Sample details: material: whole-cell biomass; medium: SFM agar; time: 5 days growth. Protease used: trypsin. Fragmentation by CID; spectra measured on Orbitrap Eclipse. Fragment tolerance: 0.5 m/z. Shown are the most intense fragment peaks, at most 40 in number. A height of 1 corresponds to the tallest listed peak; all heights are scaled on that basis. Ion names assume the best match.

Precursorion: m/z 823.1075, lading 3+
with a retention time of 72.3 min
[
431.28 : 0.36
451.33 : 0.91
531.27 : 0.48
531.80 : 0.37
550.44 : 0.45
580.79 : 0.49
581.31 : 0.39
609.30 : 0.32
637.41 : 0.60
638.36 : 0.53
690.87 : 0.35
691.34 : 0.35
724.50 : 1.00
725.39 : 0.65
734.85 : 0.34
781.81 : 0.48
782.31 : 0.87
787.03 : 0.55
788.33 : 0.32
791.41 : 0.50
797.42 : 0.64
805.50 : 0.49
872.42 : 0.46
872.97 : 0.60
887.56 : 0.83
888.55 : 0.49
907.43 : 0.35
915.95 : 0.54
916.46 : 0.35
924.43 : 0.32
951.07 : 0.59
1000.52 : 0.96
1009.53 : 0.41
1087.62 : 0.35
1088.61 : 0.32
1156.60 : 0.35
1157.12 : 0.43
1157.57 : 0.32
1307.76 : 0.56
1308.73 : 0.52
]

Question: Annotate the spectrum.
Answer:
451.33 → y1
531.27 → b7++
550.44 → y2
580.79 → b8++
609.30 → b9++
637.41 → y3
691.34 → b10++
724.50 → y4
734.85 → b11++
872.42 → b13++
887.56 → y5
888.55 → y5 13C
915.95 → b14++ or y14++
924.43 → b6
1087.62 → y7
1307.76 → y9
1308.73 → y9 13C

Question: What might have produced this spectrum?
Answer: [TMTpro]-FADGQTHVGYSLYSSVK[TMTpro]
Conf.: very high

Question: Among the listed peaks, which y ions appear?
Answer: y1, y2, y3, y4, y5, y7 and y9.

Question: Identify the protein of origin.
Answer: Peptidase S8/S53 domain-containing protein (KY5_5080, A0A291QEW0), residues 933 to 949.